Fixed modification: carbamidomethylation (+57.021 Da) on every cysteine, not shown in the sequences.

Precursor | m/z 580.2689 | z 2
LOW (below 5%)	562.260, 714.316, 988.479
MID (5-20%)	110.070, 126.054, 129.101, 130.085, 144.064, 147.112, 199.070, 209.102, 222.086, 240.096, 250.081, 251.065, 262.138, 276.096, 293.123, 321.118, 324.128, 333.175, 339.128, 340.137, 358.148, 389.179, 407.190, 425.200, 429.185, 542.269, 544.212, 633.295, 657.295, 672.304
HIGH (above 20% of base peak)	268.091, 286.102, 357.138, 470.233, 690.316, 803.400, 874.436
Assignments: 147.112 y1, 262.138 y2, 333.175 y3, 470.233 y4, 633.295 y5, 803.400 y7, 874.436 y8, 988.479 y9, 286.102 b2, 357.138 b3, 129.101 y1-H2O, 130.085 y1-NH3, 268.091 b2-H2O, 339.128 b3-H2O, 144.064 a1, 209.102 internal-HA, 324.128 internal-HAD, 358.148 internal-GYH, 429.185 internal-GYHA, 110.070 imm H
Assignment: (ac)-ENAIGYHADK
Estimated probability: 85%
Mass error: -6.3 ppm | Explained intensity: 57% | Cleavages seen: 8 of 9 | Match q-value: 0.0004 | Source protein: peptide-methionine (R)-S-oxide reductase (Fjoh_2552, A5FGT7) | Protein's organism: Flavobacterium johnsoniae | Precursor neutral mass: 1158.523 Da | Stretches of unproven order: I4-G5

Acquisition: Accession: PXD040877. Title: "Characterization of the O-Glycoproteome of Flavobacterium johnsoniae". The sample was prepared from Flavobacterium johnsoniae UW101. Sample conditions: strain: UW101; material: soluble fraction; extract: SDS-PAGE gel bands, trypsin digest. The protease here was trypsin. Mass spectrometer: Orbitrap Fusion Lumos.